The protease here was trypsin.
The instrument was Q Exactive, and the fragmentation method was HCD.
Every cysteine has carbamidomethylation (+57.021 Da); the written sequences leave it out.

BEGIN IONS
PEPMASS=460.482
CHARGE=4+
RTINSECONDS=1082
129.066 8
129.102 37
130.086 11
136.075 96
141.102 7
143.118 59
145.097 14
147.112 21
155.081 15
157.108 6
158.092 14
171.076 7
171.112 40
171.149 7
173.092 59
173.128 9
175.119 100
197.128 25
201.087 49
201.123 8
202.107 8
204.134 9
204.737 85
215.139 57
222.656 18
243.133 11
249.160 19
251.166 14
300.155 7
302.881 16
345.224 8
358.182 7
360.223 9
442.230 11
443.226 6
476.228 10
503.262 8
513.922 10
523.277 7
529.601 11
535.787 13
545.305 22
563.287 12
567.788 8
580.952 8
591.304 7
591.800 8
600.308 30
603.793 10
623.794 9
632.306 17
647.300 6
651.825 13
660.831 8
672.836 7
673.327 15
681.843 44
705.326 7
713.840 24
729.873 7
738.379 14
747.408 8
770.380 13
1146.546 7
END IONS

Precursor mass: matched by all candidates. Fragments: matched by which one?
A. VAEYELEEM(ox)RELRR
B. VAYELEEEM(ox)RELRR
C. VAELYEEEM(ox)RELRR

VAELYEEEM(ox)RELRR, candidate C.

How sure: secure, 99%
Peaks accounted for:
mz,ion
175.12,y1 +R
222.66,y3++ +LR
503.26,y7++
567.79,y8++ +E
632.31,y9++ +E
713.84,y10++ +Y
476.23,y10+++
770.38,y11++ +L
513.92,y11+++
171.11,b2 +VA
300.16,b3 +E
157.11,y1-H2O
158.09,y1-NH3
535.79,y8-CH4SO++
600.31,y9-CH4SO++
623.79,y9-NH3++
681.84,y10-CH4SO++
705.33,y10-NH3++
738.38,y11-CH4SO++
143.12,a2
136.08,immonium Y